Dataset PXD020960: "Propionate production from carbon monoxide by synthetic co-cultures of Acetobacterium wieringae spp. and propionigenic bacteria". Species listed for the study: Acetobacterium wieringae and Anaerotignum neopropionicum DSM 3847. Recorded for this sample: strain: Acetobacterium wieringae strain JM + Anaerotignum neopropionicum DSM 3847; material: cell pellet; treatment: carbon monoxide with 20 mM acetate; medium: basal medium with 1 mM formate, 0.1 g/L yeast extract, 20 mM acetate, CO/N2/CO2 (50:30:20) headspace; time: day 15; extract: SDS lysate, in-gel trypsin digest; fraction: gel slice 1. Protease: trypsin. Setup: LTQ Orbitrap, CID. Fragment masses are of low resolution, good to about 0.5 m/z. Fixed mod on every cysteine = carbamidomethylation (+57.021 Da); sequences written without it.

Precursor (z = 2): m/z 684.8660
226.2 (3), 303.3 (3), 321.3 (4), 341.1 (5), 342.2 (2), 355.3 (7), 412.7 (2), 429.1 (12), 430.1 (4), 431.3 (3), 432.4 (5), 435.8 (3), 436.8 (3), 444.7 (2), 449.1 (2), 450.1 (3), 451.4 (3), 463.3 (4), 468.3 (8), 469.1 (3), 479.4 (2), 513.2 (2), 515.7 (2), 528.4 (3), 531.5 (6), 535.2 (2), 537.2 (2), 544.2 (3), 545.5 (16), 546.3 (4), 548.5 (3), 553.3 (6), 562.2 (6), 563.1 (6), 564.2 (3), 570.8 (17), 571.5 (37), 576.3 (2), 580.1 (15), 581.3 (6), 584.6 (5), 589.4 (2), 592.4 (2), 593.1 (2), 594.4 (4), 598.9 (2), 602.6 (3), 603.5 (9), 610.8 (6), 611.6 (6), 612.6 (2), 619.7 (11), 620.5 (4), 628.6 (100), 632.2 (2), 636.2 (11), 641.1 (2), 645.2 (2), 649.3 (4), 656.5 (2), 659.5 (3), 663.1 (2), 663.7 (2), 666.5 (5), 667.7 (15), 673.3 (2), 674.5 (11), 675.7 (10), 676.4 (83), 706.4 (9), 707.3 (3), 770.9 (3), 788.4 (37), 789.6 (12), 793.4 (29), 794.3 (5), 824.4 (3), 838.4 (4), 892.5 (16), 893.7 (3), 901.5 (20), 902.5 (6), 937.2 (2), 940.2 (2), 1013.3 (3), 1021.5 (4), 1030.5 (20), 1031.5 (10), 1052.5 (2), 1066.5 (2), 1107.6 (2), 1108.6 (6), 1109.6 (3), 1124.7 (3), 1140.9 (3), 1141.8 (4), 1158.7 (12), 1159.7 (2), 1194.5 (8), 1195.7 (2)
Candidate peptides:
  LPQEINENQKR | 99%
Modifications: none | Calculated monoisotopic mass: 1367.7157 Da | Mass error: +1.3 ppm | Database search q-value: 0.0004 | Protein: Ferrous iron transport protein B (feoB_2, A0A136WCM2) | Position in protein: 187-197 | Order taken from the database: N8-Q9
Peak identities: y(2) = 303.3; b(3)-18 = 321.3; b(4) = 468.3; b(4) 13C = 469.1; y(4)-17 = 528.4; y(4) = 545.5; y(4) 13C = 546.3; y(9)-18(2+) = 570.8; y(9)(2+) = 580.1; y(10)(2+) = 628.6; y(5)-18 = 656.5; y(5) = 674.5; y(6) = 788.4; y(6) 13C = 789.6; b(7) = 824.4; y(7) = 901.5; y(7) 13C = 902.5; y(8) = 1030.5; y(8) 13C = 1031.5; b(9) = 1066.5; y(9) = 1158.7; y(9) 13C = 1159.7; b(10) = 1194.5; b(10) 13C = 1195.7